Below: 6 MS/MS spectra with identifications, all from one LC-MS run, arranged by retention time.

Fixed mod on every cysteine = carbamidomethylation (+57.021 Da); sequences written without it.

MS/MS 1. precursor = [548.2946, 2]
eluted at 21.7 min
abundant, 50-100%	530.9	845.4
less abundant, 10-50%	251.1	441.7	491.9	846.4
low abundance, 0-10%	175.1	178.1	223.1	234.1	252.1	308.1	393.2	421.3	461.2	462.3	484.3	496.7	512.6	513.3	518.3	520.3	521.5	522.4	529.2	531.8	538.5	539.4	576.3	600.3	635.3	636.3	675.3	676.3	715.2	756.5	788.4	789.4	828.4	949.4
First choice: LHGLVDANEK (0.99)
Labelled peaks: b2-NH3 (234.1), b2 (251.1), b3 (308.1), b4 (421.3), y4 (461.2), y4 iso1 (462.3), y9 2+ (491.9), b5 (520.3), b5 iso1 (521.5), precursor-H2O 2+ (539.4), y5 (576.3), b6 (635.3), b6 iso1 (636.3), y6 (675.3), y6 iso1 (676.3), y7 (788.4), y7 iso1 (789.4), y8 (845.4), y8 iso1 (846.4), b9 (949.4)

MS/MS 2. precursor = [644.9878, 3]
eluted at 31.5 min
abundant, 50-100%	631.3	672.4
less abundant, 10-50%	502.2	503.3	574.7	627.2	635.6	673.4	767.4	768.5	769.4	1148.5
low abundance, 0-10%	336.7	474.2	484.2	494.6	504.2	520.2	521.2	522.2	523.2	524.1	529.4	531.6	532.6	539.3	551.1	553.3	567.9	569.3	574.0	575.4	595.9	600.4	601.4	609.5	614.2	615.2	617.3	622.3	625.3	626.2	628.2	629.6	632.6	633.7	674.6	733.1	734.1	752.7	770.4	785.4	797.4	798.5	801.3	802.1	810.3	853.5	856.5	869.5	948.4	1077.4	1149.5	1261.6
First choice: DVVCYPNSAAAIPDATLR (0.90)
Labelled peaks: y6 2+ (336.7), b4 (474.2), b10 2+ (539.3), b11 2+ (574.7), y5 (575.4), y12 2+ (600.4), b12 2+ (631.3), y6 (672.4), y6 iso1 (673.4), y7-H2O (767.4), y7-NH3 (768.5), y7-NH3 iso1 (769.4), y7 (785.4), y8 (856.5), b10 (1077.4), b11 (1148.5), b11 iso1 (1149.5), b12 (1261.6)

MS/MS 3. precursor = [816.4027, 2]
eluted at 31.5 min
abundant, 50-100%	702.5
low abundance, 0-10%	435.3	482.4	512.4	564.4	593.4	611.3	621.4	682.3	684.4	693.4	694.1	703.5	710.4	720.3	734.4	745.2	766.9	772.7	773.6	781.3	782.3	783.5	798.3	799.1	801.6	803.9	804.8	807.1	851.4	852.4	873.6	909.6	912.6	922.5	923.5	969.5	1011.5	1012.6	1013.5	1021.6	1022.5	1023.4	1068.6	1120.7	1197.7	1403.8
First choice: VEPGEVVAMVGESGSGK (0.99)
Labelled peaks: y6 (564.4), b6 (611.3), y7 (621.4), y15 2+ (702.5), b7 (710.4), y8 (720.3), b8 (781.3), b8 iso1 (782.3), y9 (851.4), y9 iso1 (852.4), b9 (912.6), y10 (922.5), y10 iso1 (923.5), b10 (1011.5), b10 iso1 (1012.6), y11 (1021.6), y11 iso1 (1022.5), b11 (1068.6), y12 (1120.7), y15 (1403.8)

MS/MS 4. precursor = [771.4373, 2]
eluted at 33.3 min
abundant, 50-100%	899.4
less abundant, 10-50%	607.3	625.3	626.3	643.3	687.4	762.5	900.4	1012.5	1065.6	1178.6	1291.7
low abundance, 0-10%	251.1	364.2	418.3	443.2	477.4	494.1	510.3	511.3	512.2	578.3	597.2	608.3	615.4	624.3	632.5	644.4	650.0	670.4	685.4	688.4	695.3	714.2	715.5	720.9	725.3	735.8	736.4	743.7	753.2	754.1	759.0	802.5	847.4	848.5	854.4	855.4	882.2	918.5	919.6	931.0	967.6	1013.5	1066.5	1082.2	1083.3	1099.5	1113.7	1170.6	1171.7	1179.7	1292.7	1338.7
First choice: IHILFASQTLDVGK (0.99)
Labelled peaks: b2 (251.1), b3 (364.2), y4 (418.3), b4 (477.4), b5-NH3 (607.3), b5-NH3 iso1 (608.3), y6-NH3 (615.4), b5 (624.3), y6 (632.5), b6 (695.3), precursor-H2O 2+ (762.5), y8 (847.4), y8 iso1 (848.5), y9 (918.5), y9 iso1 (919.6), y10 (1065.6), y10 iso1 (1066.5), y11 (1178.6), y11 iso1 (1179.7), y12 (1291.7), y12 iso1 (1292.7), b12 (1338.7)

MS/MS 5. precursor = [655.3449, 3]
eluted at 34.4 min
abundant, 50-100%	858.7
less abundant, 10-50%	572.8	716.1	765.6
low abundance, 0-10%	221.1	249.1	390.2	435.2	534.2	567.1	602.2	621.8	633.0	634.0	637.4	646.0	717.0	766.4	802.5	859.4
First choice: TFWVDPVSGTIVKETER (0.90)
Labelled peaks: a2 (221.1), b2 (249.1), b3 (435.2), y15 3+ (572.8), b11 2+ (602.2), b13 2+ or y13 2+ (716.1), y14 2+ (765.6), y15 2+ (858.7)

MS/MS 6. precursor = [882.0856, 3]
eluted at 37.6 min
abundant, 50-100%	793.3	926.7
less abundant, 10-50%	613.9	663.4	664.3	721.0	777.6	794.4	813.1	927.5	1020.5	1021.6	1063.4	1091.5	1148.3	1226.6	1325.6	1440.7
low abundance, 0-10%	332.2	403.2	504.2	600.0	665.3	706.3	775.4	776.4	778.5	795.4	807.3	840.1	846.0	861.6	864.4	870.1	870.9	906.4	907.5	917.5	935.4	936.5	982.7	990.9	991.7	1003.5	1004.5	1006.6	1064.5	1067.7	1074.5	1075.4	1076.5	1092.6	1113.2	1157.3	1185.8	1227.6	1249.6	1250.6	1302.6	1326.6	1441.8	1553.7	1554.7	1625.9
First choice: FPGFDAATQAGYVDIANIECTAGQK (0.99)
Labelled peaks: y3 (332.2), y4 (403.2), b12 2+ (613.9), b13 2+ (663.4), y6 (664.3), y6 iso1 (665.3), b7 (706.3), b14 2+ (721.0), y7-H2O (775.4), y7-NH3 (776.4), b15 2+ (777.6), y7 (793.3), y7 iso1 (794.4), b8 (807.3), b16 2+ (813.1), b17 2+ (870.1), y8 (906.4), y8 iso1 (907.5), b18 2+ (926.7), b9 (935.4), b9 iso1 (936.5), b19 2+ (990.9), y9-NH3 (1003.5), y9-NH3 iso1 (1004.5), b10 (1006.6), y9 (1020.5), y9 iso1 (1021.6), b11 (1063.4), b11 iso1 (1064.5), y10-NH3 (1074.5), y10-NH3 iso1 (1075.4), y10 (1091.5), y10 iso1 (1092.6), b22-H2O 2+ (1148.3), b22 2+ (1157.3), b12 (1226.6), b12 iso1 (1227.6), y12-NH3 (1302.6), b13 (1325.6), b13 iso1 (1326.6), b14 (1440.7), b14 iso1 (1441.8), b15 (1553.7), b15 iso1 (1554.7)

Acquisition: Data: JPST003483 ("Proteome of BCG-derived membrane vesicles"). Sample origin: Mycobacterium tuberculosis variant bovis BCG. The proteomes of membrane vesicles (extracellular vesicles) from Mycobacterium bovis BCG were compared between two culture conditions: static culture in Sauton's medium, used for vaccine production, and planktonic culture in Mueller-Hinton II broth. Two samples came from each condition. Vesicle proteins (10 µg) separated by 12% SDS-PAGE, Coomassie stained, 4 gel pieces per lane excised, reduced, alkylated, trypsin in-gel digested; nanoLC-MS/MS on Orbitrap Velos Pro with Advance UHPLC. Sample conditions: strain: BCG; material: membrane vesicles; extract: SDS-PAGE in-gel tryptic digest. The protein sample was treated with trypsin for digestion. MS used: LTQ Orbitrap Velos Pro. Fragment masses are of low resolution, good to about 0.5 m/z.